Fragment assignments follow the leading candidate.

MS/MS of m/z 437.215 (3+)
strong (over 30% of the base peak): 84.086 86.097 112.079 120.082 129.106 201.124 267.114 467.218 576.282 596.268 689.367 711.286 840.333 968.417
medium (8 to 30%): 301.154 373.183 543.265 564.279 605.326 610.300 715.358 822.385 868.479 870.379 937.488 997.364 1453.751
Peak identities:
- 86.097: immonium L/I
- 201.124: a2
- 467.218: y3
- 596.268: y4
- 711.286: y5
- 840.333: y6
- 968.417: y7
Ranked matches:
1) LDLKEDEYER (0.99)
PTMs: none
Elemental formula: C56H88N14O22
Bonds covered: 5 of 9
Protein match: DNA repair protein RecN (recN, O25943)
Species: Helicobacter pylori
Residues whose order the peaks leave open: L1-L3, Y8-R10

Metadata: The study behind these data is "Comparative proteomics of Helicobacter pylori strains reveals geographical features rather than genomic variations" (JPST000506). Experimental condition: organism: Helicobacter pylori. Digestion: trypsin.